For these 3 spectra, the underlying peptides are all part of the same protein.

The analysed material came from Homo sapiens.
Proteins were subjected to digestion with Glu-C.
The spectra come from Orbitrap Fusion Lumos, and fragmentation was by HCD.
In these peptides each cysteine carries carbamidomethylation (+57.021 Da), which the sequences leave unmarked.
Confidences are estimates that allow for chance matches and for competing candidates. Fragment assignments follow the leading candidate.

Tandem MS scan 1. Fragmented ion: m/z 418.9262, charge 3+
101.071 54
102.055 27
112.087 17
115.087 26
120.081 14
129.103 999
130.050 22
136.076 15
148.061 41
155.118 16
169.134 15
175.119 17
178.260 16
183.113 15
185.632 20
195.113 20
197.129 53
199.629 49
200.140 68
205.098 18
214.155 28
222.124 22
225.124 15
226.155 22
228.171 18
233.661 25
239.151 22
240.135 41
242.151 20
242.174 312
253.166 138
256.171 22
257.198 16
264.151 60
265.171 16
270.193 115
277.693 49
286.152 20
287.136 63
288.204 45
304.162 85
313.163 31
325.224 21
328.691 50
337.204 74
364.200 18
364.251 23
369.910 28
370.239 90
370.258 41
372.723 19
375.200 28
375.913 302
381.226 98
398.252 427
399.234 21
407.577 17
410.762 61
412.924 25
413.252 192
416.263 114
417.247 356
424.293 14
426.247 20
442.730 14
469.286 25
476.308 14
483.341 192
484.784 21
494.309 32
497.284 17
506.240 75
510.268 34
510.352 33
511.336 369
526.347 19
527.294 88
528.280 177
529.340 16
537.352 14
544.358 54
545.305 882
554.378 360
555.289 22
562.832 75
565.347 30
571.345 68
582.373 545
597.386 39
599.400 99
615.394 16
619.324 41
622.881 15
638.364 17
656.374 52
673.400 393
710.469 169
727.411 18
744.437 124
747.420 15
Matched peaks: {"148.061": "y1", "304.162": "y2", "417.247": "y3", "545.305": "y4", "673.400": "y5", "337.204": "y5++", "744.437": "y6", "372.723": "y6++", "571.345": "y9++", "270.193": "b2", "398.252": "b3", "199.629": "b3++", "511.336": "b4", "256.171": "b4++", "582.373": "b5", "710.469": "b6", "476.308": "b8++", "130.050": "y1-H2O", "286.152": "y2-H2O", "287.136": "y2-NH3", "399.234": "y3-H2O", "527.294": "y4-H2O", "528.280": "y4-NH3", "264.151": "y4-H2O++", "656.374": "y5-NH3", "328.691": "y5-NH3++", "727.411": "y6-NH3", "484.784": "y8-NH3++", "562.832": "y9-NH3++", "253.166": "b2-NH3", "381.226": "b3-NH3", "494.309": "b4-NH3", "565.347": "b5-NH3", "410.762": "b7-H2O++", "370.258": "a3", "483.341": "a4", "554.378": "a5", "412.924": "precursor-H2O+++", "413.252": "precursor-NH3+++", "200.140": "internal-AK", "214.155": "internal-QL-CO", "242.151": "internal-QL", "469.286": "internal-RQLA", "526.347": "internal-KQIR", "101.071": "immonium Q", "102.055": "immonium E", "112.087": "immonium R-NH3"}
ID: IRQLAKQIRE
P(correct): 99%

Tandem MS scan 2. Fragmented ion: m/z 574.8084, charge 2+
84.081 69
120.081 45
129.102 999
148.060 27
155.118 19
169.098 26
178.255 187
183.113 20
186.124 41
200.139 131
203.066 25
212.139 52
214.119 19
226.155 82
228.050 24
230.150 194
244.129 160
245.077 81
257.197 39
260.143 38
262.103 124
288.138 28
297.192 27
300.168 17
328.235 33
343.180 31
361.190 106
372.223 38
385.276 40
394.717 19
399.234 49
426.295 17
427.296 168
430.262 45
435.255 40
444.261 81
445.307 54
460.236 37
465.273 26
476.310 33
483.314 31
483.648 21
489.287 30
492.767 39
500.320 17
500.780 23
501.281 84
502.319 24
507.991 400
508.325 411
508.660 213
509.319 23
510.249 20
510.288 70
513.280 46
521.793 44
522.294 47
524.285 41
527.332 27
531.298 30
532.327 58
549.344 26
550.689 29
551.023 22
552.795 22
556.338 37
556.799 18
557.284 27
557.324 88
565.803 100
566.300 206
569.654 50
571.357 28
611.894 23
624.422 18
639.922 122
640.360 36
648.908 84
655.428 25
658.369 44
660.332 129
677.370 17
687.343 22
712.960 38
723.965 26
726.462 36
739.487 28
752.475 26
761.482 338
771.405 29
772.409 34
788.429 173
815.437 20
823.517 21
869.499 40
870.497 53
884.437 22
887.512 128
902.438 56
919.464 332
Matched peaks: {"148.060": "y1", "262.103": "y2", "660.332": "y6", "788.429": "y7", "394.717": "y7++", "919.464": "y8", "460.236": "y8++", "524.285": "y9++", "230.150": "b2", "361.190": "b3", "489.287": "b4", "887.512": "b8", "444.261": "b8++", "501.281": "b9++", "245.077": "y2-NH3", "902.438": "y8-NH3", "212.139": "b2-H2O", "343.180": "b3-H2O", "869.499": "b8-H2O", "435.255": "b8-H2O++", "492.767": "b9-NH3++", "565.803": "precursor-H2O++", "566.300": "precursor-NH3++", "300.168": "internal-KGN", "399.234": "internal-GNKV", "84.081": "immonium K-NH3"}
ID: TKMKGNKVNE
P(correct): 99%

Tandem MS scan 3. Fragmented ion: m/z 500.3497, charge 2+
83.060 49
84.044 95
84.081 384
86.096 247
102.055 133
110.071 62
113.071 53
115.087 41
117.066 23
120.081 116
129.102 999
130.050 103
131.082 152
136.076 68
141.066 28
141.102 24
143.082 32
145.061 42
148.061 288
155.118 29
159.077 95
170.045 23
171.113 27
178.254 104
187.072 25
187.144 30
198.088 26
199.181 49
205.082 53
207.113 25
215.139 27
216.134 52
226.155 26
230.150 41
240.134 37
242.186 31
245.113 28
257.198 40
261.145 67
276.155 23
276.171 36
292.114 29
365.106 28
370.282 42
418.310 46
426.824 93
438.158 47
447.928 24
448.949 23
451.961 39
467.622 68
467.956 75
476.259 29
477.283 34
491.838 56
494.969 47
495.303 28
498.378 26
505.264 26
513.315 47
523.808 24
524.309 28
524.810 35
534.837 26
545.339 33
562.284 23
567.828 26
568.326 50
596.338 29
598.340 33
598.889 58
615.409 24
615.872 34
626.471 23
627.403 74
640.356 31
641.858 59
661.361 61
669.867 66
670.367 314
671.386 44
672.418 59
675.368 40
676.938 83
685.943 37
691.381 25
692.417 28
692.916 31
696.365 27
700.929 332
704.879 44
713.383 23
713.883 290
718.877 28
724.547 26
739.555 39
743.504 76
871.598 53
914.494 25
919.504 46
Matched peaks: {"148.061": "y1", "261.145": "y2", "615.409": "y5", "743.504": "y6", "871.598": "y7", "257.198": "b2", "498.378": "b4", "626.471": "b5", "739.555": "b6", "370.282": "b6++", "426.824": "b7++", "130.050": "y1-H2O", "418.310": "b7-NH3++", "491.838": "precursor-NH3++", "84.044": "immonium E-H2O", "84.081": "immonium K-NH3", "86.096": "immonium L/I", "102.055": "immonium E"}
ID: KKKLKILE
P(correct): 99%

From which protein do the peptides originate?
GTP-binding protein 4 (GTPBP4, Q9BZE4).

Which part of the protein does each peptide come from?
TKMKGNKVNE (346-355), IRQLAKQIRE (480-489), KKKLKILE (490-497).

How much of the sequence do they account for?
The peptides include 28 of the 634 residues of the protein (4%).